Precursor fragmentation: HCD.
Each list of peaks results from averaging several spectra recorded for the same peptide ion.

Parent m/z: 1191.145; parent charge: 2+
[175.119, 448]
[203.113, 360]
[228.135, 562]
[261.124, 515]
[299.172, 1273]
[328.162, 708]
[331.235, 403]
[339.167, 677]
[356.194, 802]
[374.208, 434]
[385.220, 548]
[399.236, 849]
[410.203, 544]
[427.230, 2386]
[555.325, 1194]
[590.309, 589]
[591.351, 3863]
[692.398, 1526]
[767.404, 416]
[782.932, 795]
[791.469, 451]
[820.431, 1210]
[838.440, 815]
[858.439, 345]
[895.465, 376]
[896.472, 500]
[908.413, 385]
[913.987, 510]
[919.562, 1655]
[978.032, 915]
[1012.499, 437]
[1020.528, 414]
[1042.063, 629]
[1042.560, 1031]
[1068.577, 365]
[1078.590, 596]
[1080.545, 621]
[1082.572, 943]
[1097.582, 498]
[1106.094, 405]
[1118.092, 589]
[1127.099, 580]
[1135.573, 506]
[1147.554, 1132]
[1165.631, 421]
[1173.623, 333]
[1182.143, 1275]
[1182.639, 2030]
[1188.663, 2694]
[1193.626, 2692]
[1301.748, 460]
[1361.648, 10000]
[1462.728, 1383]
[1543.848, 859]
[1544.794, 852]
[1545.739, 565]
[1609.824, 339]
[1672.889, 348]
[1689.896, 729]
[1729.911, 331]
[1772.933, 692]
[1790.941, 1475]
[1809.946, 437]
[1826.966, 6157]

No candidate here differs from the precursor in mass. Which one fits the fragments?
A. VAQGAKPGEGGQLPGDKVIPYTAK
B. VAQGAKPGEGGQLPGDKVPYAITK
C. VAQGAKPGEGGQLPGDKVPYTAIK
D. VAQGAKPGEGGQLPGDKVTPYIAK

Answer: D, VAQGAKPGEGGQLPGDKVTPYIAK. Count the b and y ions that match: 25 for A, 24 for B, 25 for C and 28 for D.

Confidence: 99%
Fragment matches: 261.124 -> int. PY, 299.172 -> b3, 328.162 -> int. AQGA, 331.235 -> y3, 339.167 -> b4-NH3, 356.194 -> b4, 374.208 -> int. PYI, 385.220 -> int. QGAK, 399.236 -> a5, 410.203 -> b5-NH3, 427.230 -> b5, 555.325 -> b6, 591.351 -> y5, 692.398 -> y6, 791.469 -> y7, 820.431 -> b9-H2O, 838.440 -> b9, 895.465 -> b10, 913.987 -> y18++, 919.562 -> y8, 978.032 -> y19++, 1042.063 -> y21++, 1042.560 -> y21++ M+1, 1080.545 -> b12, 1082.572 -> b22++, 1097.582 -> y22-NH3++, 1106.094 -> y22++, 1118.092 -> b23++, 1165.631 -> a13, 1182.143 -> p-H2O++, 1182.639 -> p-NH3++, 1188.663 -> y11, 1193.626 -> b13, 1301.748 -> y12, 1462.728 -> b16, 1543.848 -> y15, 1672.889 -> y16, 1689.896 -> b18, 1729.911 -> y17, 1772.933 -> b19-H2O, 1790.941 -> b19, 1809.946 -> y18-NH3, 1826.966 -> y18